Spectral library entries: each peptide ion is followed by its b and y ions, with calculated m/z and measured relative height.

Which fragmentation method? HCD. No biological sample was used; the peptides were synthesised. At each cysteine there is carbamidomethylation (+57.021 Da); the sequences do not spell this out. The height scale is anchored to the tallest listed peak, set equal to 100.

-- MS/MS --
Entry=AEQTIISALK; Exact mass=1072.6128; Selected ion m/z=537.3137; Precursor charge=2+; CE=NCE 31
ProductMz, intensity, assignment
147.113, 71, y1
201.087, 99, b2
260.197, 16, y2
329.146, 34, b3
418.266, 75, y4
531.350, 95, y5
644.434, 42, y6
743.393, 20, b7
745.482, 100, y7
873.540, 70, y8

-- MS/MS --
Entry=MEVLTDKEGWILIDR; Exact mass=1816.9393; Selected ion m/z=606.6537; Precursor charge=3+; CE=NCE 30
ProductMz, intensity, assignment
175.119, 22, y1
258.661, 1, y4++
261.090, 100, b2
290.146, 10, y2
360.159, 31, b3
403.230, 26, y3
473.243, 3, b4
516.314, 55, y4
565.322, 18, y9++
622.835, 13, y10++
629.398, 29, y5
673.359, 54, y11++
689.317, 3, b6
729.901, 57, y12++
779.435, 60, y13++
815.477, 7, y6
817.412, 10, b7
843.957, 24, y14++
872.499, 38, y7
1001.541, 25, y8
1129.636, 5, y9
1189.556, 6, b10
1244.663, 5, y10
1302.640, 1, b11
1345.711, 5, y11

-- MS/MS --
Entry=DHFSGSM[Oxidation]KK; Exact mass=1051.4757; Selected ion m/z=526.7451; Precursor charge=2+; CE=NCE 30
ProductMz, intensity, assignment
147.113, 33, y1
253.093, 100, b2
400.162, 13, b3
469.232, 33, y8++
653.329, 32, y6
800.397, 42, y7

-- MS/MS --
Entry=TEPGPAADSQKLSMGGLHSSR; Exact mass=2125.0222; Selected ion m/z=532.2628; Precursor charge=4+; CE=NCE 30
ProductMz, intensity, assignment
175.119, 4, y1
231.098, 32, b2
349.183, 13, y3
463.242, 19, y13+++
466.224, 13, y9++
486.242, 16, y4
522.766, 26, y10++
525.263, 5, y15+++
581.293, 100, y17+++
586.814, 14, y11++
600.300, 49, y18+++
632.651, 99, y19+++
694.359, 19, y13++
713.369, 22, y7
751.873, 17, y14++
787.391, 31, y15++
822.910, 14, y16++
844.409, 14, y8
871.436, 13, y17++
899.947, 24, y18++
931.441, 18, y9
1044.526, 4, y10

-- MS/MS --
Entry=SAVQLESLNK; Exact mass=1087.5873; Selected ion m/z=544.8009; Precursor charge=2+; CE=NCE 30
ProductMz, intensity, assignment
147.113, 77, y1
159.076, 70, b2
258.145, 40, b3
261.156, 21, y2
374.240, 6, y3
386.203, 10, b4
416.232, 13, y7++
461.272, 38, y4
465.766, 31, y8++
499.287, 8, b5
590.314, 55, y5
628.330, 8, b6
703.398, 100, y6
831.457, 76, y7
930.525, 37, y8

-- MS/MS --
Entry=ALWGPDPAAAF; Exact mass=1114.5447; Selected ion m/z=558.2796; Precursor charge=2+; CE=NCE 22
ProductMz, intensity, assignment
166.086, 100, y1
185.128, 11, b2
237.123, 27, y2
428.229, 8, b4
476.250, 13, y5
688.330, 8, y7
808.399, 14, b8
879.436, 54, b9
950.473, 50, b10

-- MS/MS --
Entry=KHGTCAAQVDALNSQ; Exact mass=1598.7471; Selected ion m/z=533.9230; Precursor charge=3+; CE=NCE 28
ProductMz, intensity, assignment
147.076, 67, y1
234.108, 62, y2
266.161, 6, b2
292.634, 1, b5++
323.183, 1, b3
328.153, 12, b6++
348.151, 9, y3
363.671, 23, b7++
424.230, 2, b4
427.701, 44, b8++
461.235, 2, y4
477.235, 22, b9++
532.273, 1, y5
534.748, 43, b10++
570.267, 100, b11++
584.261, 2, b5
626.809, 41, b12++
647.299, 2, y6
655.298, 8, b6
683.830, 30, b13++
726.335, 13, b7
727.346, 27, b14++
746.368, 1, y7
854.394, 11, b8
874.427, 1, y8
953.462, 4, b9
1068.489, 3, b10
1139.526, 5, b11
1252.610, 2, b12

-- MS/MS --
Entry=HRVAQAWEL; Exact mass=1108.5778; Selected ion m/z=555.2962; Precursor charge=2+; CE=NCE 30
ProductMz, intensity, assignment
132.102, 10, y1
261.145, 6, y2
294.167, 8, b2
296.669, 11, b5++
332.188, 33, b6++
393.236, 3, b3
425.228, 57, b7++
447.224, 5, y3
464.273, 7, b4
489.749, 100, b8++
518.261, 1, y4
592.331, 25, b5
663.369, 82, b6
849.448, 71, b7
972.526, 3, y8
978.490, 20, b8